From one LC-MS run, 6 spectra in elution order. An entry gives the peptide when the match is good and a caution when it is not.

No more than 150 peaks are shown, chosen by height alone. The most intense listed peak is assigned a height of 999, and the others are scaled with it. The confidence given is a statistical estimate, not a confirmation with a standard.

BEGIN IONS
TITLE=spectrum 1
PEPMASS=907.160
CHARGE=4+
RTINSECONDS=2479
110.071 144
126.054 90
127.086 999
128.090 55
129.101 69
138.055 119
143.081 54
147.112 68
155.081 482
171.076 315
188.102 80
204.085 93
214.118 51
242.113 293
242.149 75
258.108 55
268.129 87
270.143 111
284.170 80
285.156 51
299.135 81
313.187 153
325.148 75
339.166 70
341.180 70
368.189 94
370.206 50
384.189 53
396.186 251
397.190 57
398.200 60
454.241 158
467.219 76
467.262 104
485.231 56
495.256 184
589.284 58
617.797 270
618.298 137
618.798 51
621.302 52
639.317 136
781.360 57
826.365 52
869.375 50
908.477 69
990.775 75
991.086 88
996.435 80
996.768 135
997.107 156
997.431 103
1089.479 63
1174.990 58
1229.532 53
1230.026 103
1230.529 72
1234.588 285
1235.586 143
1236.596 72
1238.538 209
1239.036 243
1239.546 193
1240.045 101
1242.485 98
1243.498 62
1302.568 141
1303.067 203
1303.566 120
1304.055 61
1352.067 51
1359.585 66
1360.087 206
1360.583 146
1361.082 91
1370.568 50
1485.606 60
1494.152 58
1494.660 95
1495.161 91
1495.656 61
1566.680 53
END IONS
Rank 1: GPP[Oxidation]GAVGSP[Oxidation]GVNGAP[Oxidation]GEAGRDGNP[Oxidation]GSDGPP[Oxidation]GRDGQP[Oxidation]GHK
Estimated confidence: 35%
Peak assignments: 110.071 -> H immonium, 127.086 -> a2, 128.090 -> a2 13C, 129.101 -> y1-H2O, 143.081 -> int(P[Oxidation]G-CO), 147.112 -> y1, 155.081 -> b2, 171.076 -> int(P[Oxidation]G), 214.118 -> int(VN), 242.113 -> int(QP[Oxidation]), 258.108 -> int(GSP[Oxidation]), 268.129 -> b3, 270.143 -> int(P[Oxidation]GV), 284.170 -> y2, 285.156 -> int(GAVG), 299.135 -> int(GQP[Oxidation]), 325.148 -> b4, 339.166 -> int(PP[Oxidation]GA), 341.180 -> int(P[Oxidation]GAV), 368.189 -> a5, 384.189 -> int(P[Oxidation]GVN), 396.186 -> b5, 397.190 -> b5 13C, 398.200 -> int(P[Oxidation]GAVG), 454.241 -> y4, 467.262 -> a6, 485.231 -> int(P[Oxidation]GAVGS), 495.256 -> b6, 589.284 -> y11²⁺, 617.797 -> y12²⁺, 618.298 -> y12²⁺ 13C, 618.798 -> y12²⁺ 13C2, 621.302 -> b8-H2O, 996.435 -> b33³⁺, 996.768 -> b33³⁺ 13C, 997.107 -> b33³⁺ 13C2, 1229.532 -> y25-H2O²⁺, 1230.026 -> y25-NH3²⁺, 1230.529 -> y25-NH3²⁺ 13C, 1234.588 -> y12, 1235.586 -> y12 13C, 1236.596 -> y12 13C2, 1238.538 -> y25²⁺, 1239.036 -> y25²⁺ 13C, 1239.546 -> y25²⁺ 13C2, 1240.045 -> y25²⁺ 13C3, 1302.568 -> y27²⁺, 1303.067 -> y27²⁺ 13C, 1303.566 -> y27²⁺ 13C2, 1359.585 -> y28²⁺, 1360.087 -> y28²⁺ 13C, 1360.583 -> y28²⁺ 13C2, 1361.082 -> y28²⁺ 13C3, 1494.152 -> b33²⁺, 1494.660 -> b33²⁺ 13C, 1495.161 -> b33²⁺ 13C2, 1495.656 -> b33²⁺ 13C3

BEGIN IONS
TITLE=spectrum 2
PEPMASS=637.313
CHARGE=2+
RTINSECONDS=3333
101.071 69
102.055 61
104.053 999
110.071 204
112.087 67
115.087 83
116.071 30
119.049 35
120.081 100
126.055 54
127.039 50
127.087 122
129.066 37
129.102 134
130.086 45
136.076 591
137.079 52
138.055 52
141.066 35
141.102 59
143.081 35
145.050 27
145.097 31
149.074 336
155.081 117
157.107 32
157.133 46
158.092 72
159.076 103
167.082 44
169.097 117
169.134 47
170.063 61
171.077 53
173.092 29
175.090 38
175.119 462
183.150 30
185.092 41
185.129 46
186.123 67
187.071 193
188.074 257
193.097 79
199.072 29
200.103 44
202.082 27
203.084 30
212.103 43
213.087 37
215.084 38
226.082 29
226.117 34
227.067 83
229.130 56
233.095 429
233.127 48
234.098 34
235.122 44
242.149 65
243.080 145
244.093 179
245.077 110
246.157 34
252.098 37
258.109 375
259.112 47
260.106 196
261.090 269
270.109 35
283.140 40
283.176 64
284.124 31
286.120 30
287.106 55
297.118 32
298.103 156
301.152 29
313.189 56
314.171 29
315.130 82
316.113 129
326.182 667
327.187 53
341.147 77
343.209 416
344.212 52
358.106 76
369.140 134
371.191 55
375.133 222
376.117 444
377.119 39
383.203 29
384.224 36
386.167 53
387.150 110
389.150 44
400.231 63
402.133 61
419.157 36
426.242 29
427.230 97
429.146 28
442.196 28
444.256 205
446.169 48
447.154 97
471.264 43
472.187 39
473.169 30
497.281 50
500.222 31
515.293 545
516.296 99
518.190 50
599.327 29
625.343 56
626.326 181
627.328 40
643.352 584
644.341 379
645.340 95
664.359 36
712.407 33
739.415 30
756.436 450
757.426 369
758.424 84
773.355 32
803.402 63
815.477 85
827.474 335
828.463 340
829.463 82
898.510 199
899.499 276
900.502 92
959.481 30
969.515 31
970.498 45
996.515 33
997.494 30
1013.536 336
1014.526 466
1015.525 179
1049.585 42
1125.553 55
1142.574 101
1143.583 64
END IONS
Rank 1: MQ[Deamidated]DAAIQATPAR
Estimated confidence: 65%
Peak assignments: 101.071 -> Q immonium, 104.053 -> M immonium, 112.087 -> R-NH3 immonium, 115.087 -> int(AA-CO), 141.102 -> int(PA-CO), 143.081 -> int(AA), 145.097 -> int(AT-CO), 155.081 -> int(AT-H2O), 157.107 -> y1-H2O, 157.133 -> int(AI-CO), 158.092 -> y1-NH3, 159.076 -> int(DA-CO), 169.097 -> int(PA), 173.092 -> int(AT), 175.119 -> y1, 185.129 -> int(AI), 187.071 -> int(DA), 200.103 -> int(QA), 229.130 -> y2-NH3, 233.095 -> a2, 234.098 -> a2 13C, 242.149 -> int(IQ), 243.080 -> b2-H2O, 245.077 -> int(Q[Deamidated]D), 246.157 -> y2, 258.109 -> int(DAA), 259.112 -> int(DAA) 13C, 261.090 -> b2, 283.140 -> int(QAT-H2O), 301.152 -> int(QAT), 313.189 -> int(AIQ), 316.113 -> int(Q[Deamidated]DA), 326.182 -> y3-NH3, 327.187 -> y3-NH3 13C, 343.209 -> y3, 344.212 -> y3 13C, 358.106 -> b3-H2O, 371.191 -> int(DAAI), 376.117 -> b3, 377.119 -> b3 13C, 384.224 -> int(AAIQ), 387.150 -> int(Q[Deamidated]DAA), 419.157 -> a4, 426.242 -> y4-H2O, 427.230 -> y4-NH3, 429.146 -> b4-H2O, 444.256 -> y4, 447.154 -> b4, 497.281 -> y5-H2O, 515.293 -> y5, 516.296 -> y5 13C, 518.190 -> b5, 625.343 -> y6-H2O, 626.326 -> y6-NH3, 627.328 -> y6-NH3 13C, 643.352 -> y6, 739.415 -> y7-NH3, 756.436 -> y7, 827.474 -> y8, 898.510 -> y9, 996.515 -> y10-NH3, 1013.536 -> y10, 1125.553 -> y11-NH3, 1142.574 -> y11, 1143.583 -> y11 13C

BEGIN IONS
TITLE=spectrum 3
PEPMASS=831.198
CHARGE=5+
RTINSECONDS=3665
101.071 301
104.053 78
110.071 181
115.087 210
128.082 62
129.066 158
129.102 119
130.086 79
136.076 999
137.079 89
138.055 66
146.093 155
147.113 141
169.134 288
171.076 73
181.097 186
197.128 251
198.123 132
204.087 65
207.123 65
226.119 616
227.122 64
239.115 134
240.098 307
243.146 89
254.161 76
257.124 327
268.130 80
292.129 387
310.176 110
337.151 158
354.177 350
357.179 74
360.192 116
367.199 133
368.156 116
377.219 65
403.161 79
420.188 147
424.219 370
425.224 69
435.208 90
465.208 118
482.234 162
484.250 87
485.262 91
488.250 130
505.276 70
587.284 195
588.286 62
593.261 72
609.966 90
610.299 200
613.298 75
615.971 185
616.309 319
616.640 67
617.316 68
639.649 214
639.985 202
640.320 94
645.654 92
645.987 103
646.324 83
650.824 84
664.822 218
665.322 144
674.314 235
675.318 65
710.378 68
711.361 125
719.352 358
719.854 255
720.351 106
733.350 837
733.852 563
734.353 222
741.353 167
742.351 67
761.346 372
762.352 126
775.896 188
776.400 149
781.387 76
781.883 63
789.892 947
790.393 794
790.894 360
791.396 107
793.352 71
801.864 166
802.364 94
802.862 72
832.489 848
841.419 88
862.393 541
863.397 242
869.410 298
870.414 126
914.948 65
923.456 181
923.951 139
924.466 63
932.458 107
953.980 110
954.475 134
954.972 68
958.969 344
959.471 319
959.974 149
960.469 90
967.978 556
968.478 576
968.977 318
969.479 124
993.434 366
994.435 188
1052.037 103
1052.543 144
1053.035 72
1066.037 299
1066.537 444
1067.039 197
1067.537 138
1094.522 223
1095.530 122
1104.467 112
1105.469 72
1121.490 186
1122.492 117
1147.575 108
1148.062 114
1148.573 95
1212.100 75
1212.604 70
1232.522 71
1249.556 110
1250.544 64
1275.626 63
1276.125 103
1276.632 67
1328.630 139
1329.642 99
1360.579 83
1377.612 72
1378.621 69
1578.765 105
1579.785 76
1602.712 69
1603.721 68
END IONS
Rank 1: RPTEQ[Deamidated]QQPQPHHIPTSAPVYQQPQQQQMTSSYGGYK
Estimated confidence: 90%
Competing matches: RPTEQQ[Deamidated]QPQPHHIPTSAPVYQQPQQQQMTSSYGGYK (5%)
Localization is not certain.
Peak assignments, assuming the first: 101.071 -> Q immonium, 104.053 -> M immonium, 110.071 -> H immonium, 129.102 -> y1-H2O, 130.086 -> y1-NH3, 136.076 -> Y immonium, 137.079 -> Y immonium 13C, 147.113 -> y1, 169.134 -> int(PV-CO), 197.128 -> int(PV), 198.123 -> int(QP-CO), 226.119 -> int(QP), 227.122 -> int(QP) 13C, 254.161 -> b2, 257.124 -> int(QQ), 292.129 -> int(YQ), 310.176 -> y2, 354.177 -> int(QQP), 357.179 -> int(PTSA), 360.192 -> int(PVY), 367.199 -> y3, 420.188 -> int(YQQ), 424.219 -> y4, 425.224 -> y4 13C, 435.208 -> b7²⁺, 482.234 -> int(QQPQ), 484.250 -> b4, 485.262 -> int(PHHI), 488.250 -> int(PVYQ), 587.284 -> y5, 588.286 -> y5 13C, 610.299 -> int(PQQQQ), 613.298 -> b5, 616.309 -> int(PVYQQ), 617.316 -> int(PVYQQ) 13C, 645.654 -> b17³⁺, 645.987 -> b17³⁺ 13C, 646.324 -> b17³⁺ 13C2, 664.822 -> b11²⁺, 665.322 -> b11²⁺ 13C, 674.314 -> y6, 675.318 -> y6 13C, 733.350 -> b12²⁺, 733.852 -> b12²⁺ 13C, 734.353 -> b12²⁺ 13C2, 741.353 -> b6, 742.351 -> b6 13C, 761.346 -> y7, 762.352 -> y7 13C, 789.892 -> b13²⁺, 790.393 -> b13²⁺ 13C, 790.894 -> b13²⁺ 13C2, 791.396 -> b13²⁺ 13C3, 793.352 -> y14-NH3²⁺, 801.864 -> y14²⁺, 802.364 -> y14²⁺ 13C, 802.862 -> y14²⁺ 13C2, 841.419 -> a7, 862.393 -> y8, 863.397 -> y8 13C, 869.410 -> b7, 870.414 -> b7 13C, 923.456 -> b16-H2O²⁺, 923.951 -> b16-H2O²⁺ 13C, 932.458 -> b16²⁺, 958.969 -> b17-H2O²⁺, 959.471 -> b17-H2O²⁺ 13C, 959.974 -> b17-H2O²⁺ 13C2, 960.469 -> b17-H2O²⁺ 13C3, 967.978 -> b17²⁺, 968.478 -> b17²⁺ 13C, 968.977 -> b17²⁺ 13C2, 969.479 -> b17²⁺ 13C3, 993.434 -> y9, 994.435 -> y9 13C, 1066.037 -> b19²⁺, 1066.537 -> b19²⁺ 13C, 1067.039 -> b19²⁺ 13C2, 1067.537 -> b19²⁺ 13C3, 1094.522 -> b9, 1095.530 -> b9 13C, 1104.467 -> y10-NH3, 1105.469 -> y10-NH3 13C, 1121.490 -> y10, 1122.492 -> y10 13C, 1147.575 -> b20²⁺, 1232.522 -> y11-NH3, 1249.556 -> y11, 1275.626 -> b22²⁺, 1276.125 -> b22²⁺ 13C, 1276.632 -> b22²⁺ 13C2, 1328.630 -> b11, 1329.642 -> b11 13C, 1360.579 -> y12-NH3, 1377.612 -> y12, 1378.621 -> y12 13C, 1578.765 -> b13, 1602.712 -> y14, 1603.721 -> y14 13C

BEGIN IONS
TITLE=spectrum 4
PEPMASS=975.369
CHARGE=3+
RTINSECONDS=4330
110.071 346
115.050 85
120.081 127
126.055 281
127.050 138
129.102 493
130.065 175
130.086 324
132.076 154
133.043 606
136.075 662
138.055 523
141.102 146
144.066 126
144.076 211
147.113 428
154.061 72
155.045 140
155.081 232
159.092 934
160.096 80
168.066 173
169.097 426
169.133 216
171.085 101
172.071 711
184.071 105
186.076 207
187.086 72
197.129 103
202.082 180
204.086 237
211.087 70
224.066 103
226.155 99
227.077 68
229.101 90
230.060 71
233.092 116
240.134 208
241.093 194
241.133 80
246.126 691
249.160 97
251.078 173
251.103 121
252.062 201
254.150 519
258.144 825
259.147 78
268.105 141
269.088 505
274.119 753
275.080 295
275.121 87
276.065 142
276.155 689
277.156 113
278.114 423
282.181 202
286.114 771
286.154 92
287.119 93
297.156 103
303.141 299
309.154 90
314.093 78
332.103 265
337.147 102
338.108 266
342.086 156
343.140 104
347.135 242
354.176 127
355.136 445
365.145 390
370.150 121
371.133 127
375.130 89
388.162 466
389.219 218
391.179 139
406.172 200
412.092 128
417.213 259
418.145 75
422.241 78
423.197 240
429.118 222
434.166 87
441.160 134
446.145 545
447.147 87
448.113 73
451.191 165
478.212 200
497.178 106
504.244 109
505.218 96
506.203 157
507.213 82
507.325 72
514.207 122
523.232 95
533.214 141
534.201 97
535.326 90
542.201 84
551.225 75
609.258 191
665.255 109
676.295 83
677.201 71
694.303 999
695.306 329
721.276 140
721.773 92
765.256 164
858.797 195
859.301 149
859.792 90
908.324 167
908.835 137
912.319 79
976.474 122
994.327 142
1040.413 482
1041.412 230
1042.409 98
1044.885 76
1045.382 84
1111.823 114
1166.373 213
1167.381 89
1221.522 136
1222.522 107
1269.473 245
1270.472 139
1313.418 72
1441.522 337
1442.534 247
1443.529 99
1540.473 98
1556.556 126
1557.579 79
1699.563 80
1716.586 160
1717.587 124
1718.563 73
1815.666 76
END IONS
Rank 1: NGNC[Carbamidomethyl]IYNSWVC[Carbamidomethyl]DGDNDC[Carbamidomethyl]RDMSDEK
Estimated confidence: 99%
Peak assignments: 129.102 -> y1-H2O, 130.086 -> y1-NH3, 133.043 -> C(cam) immonium, 136.075 -> Y immonium, 144.076 -> a2, 147.113 -> y1, 154.061 -> b2-H2O, 155.045 -> b2-NH3, 159.092 -> W immonium, 160.096 -> W immonium 13C, 172.071 -> b2, 258.144 -> y2-H2O, 259.147 -> y2-H2O 13C, 268.105 -> b3-H2O, 269.088 -> b3-NH3, 276.155 -> y2, 277.156 -> y2 13C, 286.114 -> b3, 287.119 -> b3 13C, 332.103 -> int(GNC[Carbamidomethyl]), 347.135 -> int(YNS-H2O), 365.145 -> int(YNS), 375.130 -> int(VC[Carbamidomethyl]D), 388.162 -> int(NC[Carbamidomethyl]I), 391.179 -> y3, 429.118 -> b4-NH3, 446.145 -> b4, 447.147 -> b4 13C, 448.113 -> int(C[Carbamidomethyl]DGD), 478.212 -> y4, 533.214 -> int(SWVC[Carbamidomethyl]), 542.201 -> b5-NH3, 551.225 -> int(NC[Carbamidomethyl]IY), 609.258 -> y5, 721.276 -> y12²⁺, 721.773 -> y12²⁺ 13C, 858.797 -> y14²⁺, 859.301 -> y14²⁺ 13C, 908.324 -> y15²⁺, 1040.413 -> y8, 1041.412 -> y8 13C, 1042.409 -> y8 13C2, 1044.885 -> y17²⁺, 1045.382 -> y17²⁺ 13C, 1269.473 -> y10, 1270.472 -> y10 13C, 1441.522 -> y12, 1442.534 -> y12 13C, 1443.529 -> y12 13C2, 1556.556 -> y13, 1699.563 -> y14-NH3, 1716.586 -> y14, 1717.587 -> y14 13C, 1815.666 -> y15

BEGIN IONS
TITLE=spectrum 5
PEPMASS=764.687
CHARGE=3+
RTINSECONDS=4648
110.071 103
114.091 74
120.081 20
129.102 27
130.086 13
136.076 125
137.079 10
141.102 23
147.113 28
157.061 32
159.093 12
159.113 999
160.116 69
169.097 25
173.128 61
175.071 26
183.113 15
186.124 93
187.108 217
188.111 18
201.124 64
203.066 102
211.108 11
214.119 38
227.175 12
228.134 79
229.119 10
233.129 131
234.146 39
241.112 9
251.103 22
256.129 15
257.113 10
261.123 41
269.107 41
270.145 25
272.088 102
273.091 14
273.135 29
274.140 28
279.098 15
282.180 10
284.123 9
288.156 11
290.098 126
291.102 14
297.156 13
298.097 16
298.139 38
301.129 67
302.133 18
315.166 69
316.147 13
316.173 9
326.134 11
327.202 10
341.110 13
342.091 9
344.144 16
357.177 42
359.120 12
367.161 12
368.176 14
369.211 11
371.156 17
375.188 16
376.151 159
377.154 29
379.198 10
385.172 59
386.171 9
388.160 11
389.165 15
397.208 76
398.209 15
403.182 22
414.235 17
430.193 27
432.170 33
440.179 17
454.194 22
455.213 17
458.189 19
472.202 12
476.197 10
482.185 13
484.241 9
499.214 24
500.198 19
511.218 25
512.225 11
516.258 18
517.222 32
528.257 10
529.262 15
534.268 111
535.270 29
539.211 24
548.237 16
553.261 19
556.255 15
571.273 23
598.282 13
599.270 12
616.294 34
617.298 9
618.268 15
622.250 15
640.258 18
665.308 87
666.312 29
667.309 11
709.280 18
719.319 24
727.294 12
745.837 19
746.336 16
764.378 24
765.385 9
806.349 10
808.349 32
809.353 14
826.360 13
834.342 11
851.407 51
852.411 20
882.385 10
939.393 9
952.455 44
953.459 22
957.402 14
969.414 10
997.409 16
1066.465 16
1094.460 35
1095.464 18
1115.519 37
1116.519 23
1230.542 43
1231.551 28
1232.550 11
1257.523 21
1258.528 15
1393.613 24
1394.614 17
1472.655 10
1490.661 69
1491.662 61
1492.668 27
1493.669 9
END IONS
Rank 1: SVSDSLNVPYDYTSVMHYSK
Estimated confidence: 99%
Peak assignments: 110.071 -> H immonium, 129.102 -> y1-H2O, 130.086 -> y1-NH3, 136.076 -> Y immonium, 137.079 -> Y immonium 13C, 147.113 -> y1, 159.113 -> a2, 160.116 -> a2 13C, 169.097 -> b2-H2O, 173.128 -> int(SL-CO), 175.071 -> int(SD-CO), 183.113 -> int(SL-H2O), 186.124 -> int(NV-CO), 187.108 -> b2, 188.111 -> b2 13C, 201.124 -> int(SL), 203.066 -> int(SD), 214.119 -> int(NV), 228.134 -> int(LN), 233.129 -> int(PY-CO), 234.146 -> y2, 241.112 -> int(MH-CO), 251.103 -> int(YS), 256.129 -> b3-H2O, 261.123 -> int(PY), 269.107 -> int(MH), 270.145 -> int(TSV-H2O), 272.088 -> int(SDS-H2O), 273.091 -> int(SDS-H2O) 13C, 273.135 -> int(HY-CO), 279.098 -> int(YD), 284.123 -> int(VSD-H2O), 288.156 -> int(TSV), 290.098 -> int(SDS), 291.102 -> int(SDS) 13C, 297.156 -> int(SLN-H2O), 301.129 -> int(HY), 302.133 -> int(VSD), 315.166 -> int(SLN), 327.202 -> int(LNV), 368.176 -> int(VMH), 371.156 -> b4-H2O, 376.151 -> int(PYD), 377.154 -> int(PYD) 13C, 379.198 -> y3-H2O, 388.160 -> int(HYS), 389.165 -> b4, 397.208 -> y3, 398.209 -> y3 13C, 403.182 -> int(SDSL), 414.235 -> int(SLNV), 430.193 -> int(DSLN), 432.170 -> int(MHY), 458.189 -> b5-H2O, 476.197 -> b5, 516.258 -> y4-H2O, 534.268 -> y4, 535.270 -> y4 13C, 539.211 -> int(PYDY), 571.273 -> b6-H2O, 640.258 -> int(PYDYT), 665.308 -> y5, 666.312 -> y5 13C, 727.294 -> int(PYDYTS), 745.837 -> y12²⁺, 746.336 -> y12²⁺ 13C, 851.407 -> y7, 852.411 -> y7 13C, 952.455 -> y8, 953.459 -> y8 13C, 1115.519 -> y9, 1116.519 -> y9 13C, 1230.542 -> y10, 1231.551 -> y10 13C, 1232.550 -> y10 13C2, 1393.613 -> y11, 1394.614 -> y11 13C, 1472.655 -> y12-H2O, 1490.661 -> y12, 1491.662 -> y12 13C, 1492.668 -> y12 13C2, 1493.669 -> y12 13C3

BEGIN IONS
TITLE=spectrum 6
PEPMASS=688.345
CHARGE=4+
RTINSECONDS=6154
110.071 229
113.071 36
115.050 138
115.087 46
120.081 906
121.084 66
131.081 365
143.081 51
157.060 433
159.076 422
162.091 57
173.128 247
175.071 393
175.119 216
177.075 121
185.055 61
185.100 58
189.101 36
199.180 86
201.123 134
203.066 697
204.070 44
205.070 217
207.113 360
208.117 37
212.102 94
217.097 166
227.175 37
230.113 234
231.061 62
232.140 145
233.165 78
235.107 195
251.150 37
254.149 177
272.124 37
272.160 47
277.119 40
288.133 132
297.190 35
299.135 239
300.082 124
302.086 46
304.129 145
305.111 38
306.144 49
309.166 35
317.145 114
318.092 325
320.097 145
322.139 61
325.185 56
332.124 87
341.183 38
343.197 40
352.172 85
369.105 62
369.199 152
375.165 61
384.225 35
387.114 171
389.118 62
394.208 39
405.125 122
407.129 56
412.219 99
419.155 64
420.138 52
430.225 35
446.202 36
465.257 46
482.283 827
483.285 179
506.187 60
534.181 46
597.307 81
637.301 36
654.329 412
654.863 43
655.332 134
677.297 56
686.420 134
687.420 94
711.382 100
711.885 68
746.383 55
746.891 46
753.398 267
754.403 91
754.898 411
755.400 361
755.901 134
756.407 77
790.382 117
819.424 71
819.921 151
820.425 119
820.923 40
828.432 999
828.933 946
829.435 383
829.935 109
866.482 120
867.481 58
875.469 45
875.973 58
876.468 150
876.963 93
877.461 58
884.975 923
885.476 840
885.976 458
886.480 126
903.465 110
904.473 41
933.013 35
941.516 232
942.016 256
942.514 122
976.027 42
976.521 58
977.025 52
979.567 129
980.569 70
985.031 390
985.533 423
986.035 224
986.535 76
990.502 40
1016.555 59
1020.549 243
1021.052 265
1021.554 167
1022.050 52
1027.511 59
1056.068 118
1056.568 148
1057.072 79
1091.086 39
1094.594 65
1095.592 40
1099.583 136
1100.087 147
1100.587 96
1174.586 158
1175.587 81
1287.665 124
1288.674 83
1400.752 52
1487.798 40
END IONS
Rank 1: SN[Deamidated]DSFSAASIIFSNGRDLLVGDLHGR selected as M+1
Estimated confidence: 90%
Peak assignments: 110.071 -> H immonium, 115.087 -> int(AA-CO), 120.081 -> F immonium, 121.084 -> F immonium 13C, 131.081 -> int(SA-CO), 143.081 -> int(AA), 159.076 -> int(SA), 173.128 -> int(SI-CO), 175.071 -> a2, 175.119 -> y1, 185.055 -> b2-H2O, 185.100 -> y3²⁺, 199.180 -> int(II-CO), 201.123 -> int(SI), 203.066 -> b2, 204.070 -> b2 13C, 207.113 -> int(SF-CO), 208.117 -> int(SF-CO) 13C, 212.102 -> int(SAA-H2O), 217.097 -> int(SF-H2O), 227.175 -> int(II), 230.113 -> int(SAA), 231.061 -> int(N[Deamidated]D), 232.140 -> y2, 235.107 -> int(SF), 251.150 -> int(LH), 254.149 -> int(ASI-H2O), 272.124 -> int(VGD), 272.160 -> int(ASI), 288.133 -> int(FSA-H2O), 300.082 -> b3-H2O, 304.129 -> int(SFS-H2O), 306.144 -> int(FSA), 317.145 -> int(SAAS), 318.092 -> b3, 322.139 -> int(SFS), 343.197 -> int(AASI), 352.172 -> y3-NH3, 369.199 -> y3, 387.114 -> b4-H2O, 405.125 -> b4, 465.257 -> y4-NH3, 482.283 -> y4, 483.285 -> y4 13C, 534.181 -> b5-H2O, 597.307 -> y5, 637.301 -> y6-NH3, 654.329 -> y6, 655.332 -> y6 13C, 711.382 -> y13²⁺, 711.885 -> y13²⁺ 13C, 746.383 -> y14-NH3²⁺, 746.891 -> y14-NH3²⁺ 13C, 753.398 -> y7, 754.403 -> y7 13C, 754.898 -> y14²⁺, 755.400 -> y14²⁺ 13C, 755.901 -> y14²⁺ 13C2, 756.407 -> y14²⁺ 13C3, 819.424 -> y15-H2O²⁺, 819.921 -> y15-NH3²⁺, 820.425 -> y15-NH3²⁺ 13C, 820.923 -> y15-NH3²⁺ 13C2, 828.432 -> y15²⁺, 828.933 -> y15²⁺ 13C, 829.435 -> y15²⁺ 13C2, 829.935 -> y15²⁺ 13C3, 866.482 -> y8, 867.481 -> y8 13C, 875.973 -> y16-H2O²⁺, 876.468 -> y16-NH3²⁺, 876.963 -> y16-NH3²⁺ 13C, 877.461 -> y16-NH3²⁺ 13C2, 884.975 -> y16²⁺, 885.476 -> y16²⁺ 13C, 885.976 -> y16²⁺ 13C2, 886.480 -> y16²⁺ 13C3, 941.516 -> y17²⁺, 942.016 -> y17²⁺ 13C, 942.514 -> y17²⁺ 13C2, 976.027 -> y18-H2O²⁺, 976.521 -> y18-NH3²⁺, 977.025 -> y18-NH3²⁺ 13C, 979.567 -> y9, 980.569 -> y9 13C, 985.031 -> y18²⁺, 985.533 -> y18²⁺ 13C, 986.035 -> y18²⁺ 13C2, 986.535 -> y18²⁺ 13C3, 1020.549 -> y19²⁺, 1021.052 -> y19²⁺ 13C, 1021.554 -> y19²⁺ 13C2, 1022.050 -> y19²⁺ 13C3, 1056.068 -> y20²⁺, 1056.568 -> y20²⁺ 13C, 1057.072 -> y20²⁺ 13C2, 1094.594 -> y10, 1095.592 -> y10 13C, 1099.583 -> y21²⁺, 1100.087 -> y21²⁺ 13C, 1100.587 -> y21²⁺ 13C2

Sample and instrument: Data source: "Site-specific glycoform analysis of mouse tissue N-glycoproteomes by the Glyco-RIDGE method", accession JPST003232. This one is from Mus musculus. The sample: material: kidney. Digest: trypsin. Recorded on LTQ Orbitrap Velos.